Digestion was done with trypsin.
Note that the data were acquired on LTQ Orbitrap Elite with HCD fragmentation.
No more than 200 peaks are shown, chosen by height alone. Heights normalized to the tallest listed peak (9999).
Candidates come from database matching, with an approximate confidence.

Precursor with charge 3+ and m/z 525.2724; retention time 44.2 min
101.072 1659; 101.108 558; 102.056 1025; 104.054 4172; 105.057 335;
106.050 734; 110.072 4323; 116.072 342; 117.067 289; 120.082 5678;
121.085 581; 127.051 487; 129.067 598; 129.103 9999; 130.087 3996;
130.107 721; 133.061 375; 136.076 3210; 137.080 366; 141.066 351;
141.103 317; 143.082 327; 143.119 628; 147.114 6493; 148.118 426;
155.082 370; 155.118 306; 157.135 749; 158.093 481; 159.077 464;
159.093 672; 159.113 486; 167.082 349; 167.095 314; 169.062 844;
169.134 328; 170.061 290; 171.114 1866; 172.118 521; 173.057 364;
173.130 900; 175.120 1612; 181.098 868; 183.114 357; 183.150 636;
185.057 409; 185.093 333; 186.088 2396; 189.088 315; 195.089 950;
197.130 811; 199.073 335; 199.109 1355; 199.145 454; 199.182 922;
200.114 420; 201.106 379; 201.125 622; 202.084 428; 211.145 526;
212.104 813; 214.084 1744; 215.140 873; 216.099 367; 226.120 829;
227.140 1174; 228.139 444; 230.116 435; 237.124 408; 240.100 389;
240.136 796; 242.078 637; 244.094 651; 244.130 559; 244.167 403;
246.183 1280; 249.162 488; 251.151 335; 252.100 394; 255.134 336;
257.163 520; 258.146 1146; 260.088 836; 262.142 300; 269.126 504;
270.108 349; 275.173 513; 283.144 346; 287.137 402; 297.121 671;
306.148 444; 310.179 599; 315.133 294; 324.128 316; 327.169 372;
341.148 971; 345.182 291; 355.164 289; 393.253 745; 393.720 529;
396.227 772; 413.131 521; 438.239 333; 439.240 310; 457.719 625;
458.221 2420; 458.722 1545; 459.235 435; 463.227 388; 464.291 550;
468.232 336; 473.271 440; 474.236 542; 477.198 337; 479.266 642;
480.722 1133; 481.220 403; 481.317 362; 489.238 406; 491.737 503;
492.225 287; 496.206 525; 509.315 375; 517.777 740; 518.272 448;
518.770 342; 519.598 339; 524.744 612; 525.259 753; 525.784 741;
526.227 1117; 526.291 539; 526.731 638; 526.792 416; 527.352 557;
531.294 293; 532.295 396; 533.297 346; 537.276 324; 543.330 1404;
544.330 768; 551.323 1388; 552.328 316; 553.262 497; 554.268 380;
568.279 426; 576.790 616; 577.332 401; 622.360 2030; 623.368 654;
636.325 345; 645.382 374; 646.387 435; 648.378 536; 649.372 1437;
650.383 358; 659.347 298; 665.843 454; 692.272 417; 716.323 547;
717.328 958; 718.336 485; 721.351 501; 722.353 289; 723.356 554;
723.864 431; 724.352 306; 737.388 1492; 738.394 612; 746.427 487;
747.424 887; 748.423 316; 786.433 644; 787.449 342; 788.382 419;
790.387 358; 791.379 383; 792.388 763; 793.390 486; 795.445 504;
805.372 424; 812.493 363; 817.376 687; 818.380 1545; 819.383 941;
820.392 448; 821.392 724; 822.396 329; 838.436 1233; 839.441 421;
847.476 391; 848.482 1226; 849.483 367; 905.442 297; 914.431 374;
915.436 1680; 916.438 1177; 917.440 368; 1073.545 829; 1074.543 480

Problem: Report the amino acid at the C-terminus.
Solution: That is lysine (K).

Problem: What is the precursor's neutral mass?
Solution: That works out to 1572.795 Da: (m/z − 1.00728) × 3.

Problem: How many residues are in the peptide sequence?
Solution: 15 residues long.

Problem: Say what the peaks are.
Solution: 101.072 (imm Q); 101.108 (a1); 102.056 (imm E); 110.072 (imm H); 120.082 (imm F); 121.085 (imm F M+1); 129.103 (y1-H2O); 130.087 (y1-NH3); 130.107 (y1-H2O M+1); 147.114 (y1); 148.118 (y1 M+1); 226.120 (b2-H2O); 240.136 (y4++); 242.078 (internal N[+0.9840]GS-H2O); 244.130 (b2); 257.163 (y2-H2O); 258.146 (y2-NH3); 260.088 (internal N[+0.9840]GS); 275.173 (y2); 283.144 (b3-H2O); 393.720 (y7++); 463.227 (b9++); 479.266 (y4); 491.737 (b10++); 519.598 (p-NH3+++); 537.276 (y10++); 568.279 (b12-NH3++); 576.790 (b12++); 649.372 (y6); 659.347 (b7); 665.843 (y13++); 723.356 (y14++); 723.864 (y14++ M+1); 786.433 (y7); 788.382 (b8); 1073.545 (y10); 1074.543 (y10 M+1)

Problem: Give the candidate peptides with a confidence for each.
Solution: KN[+0.9840]GSISAEHGLGFQK
Reliability: confident

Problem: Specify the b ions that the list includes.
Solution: b2, b7, b8, b9, b10 and b12.

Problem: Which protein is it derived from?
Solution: D-2-hydroxyglutarate dehydrogenase, mitochondrial (AIP2, A0A1D8PJK5), residues 478 to 492.

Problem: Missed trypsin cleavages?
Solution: Yes, 1; the enzyme did not cut after K1.

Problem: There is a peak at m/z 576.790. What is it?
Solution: For m/z 576.790, the assignment is b12++: the first 12 residues (KNGSISAEHGLG), charge 2+.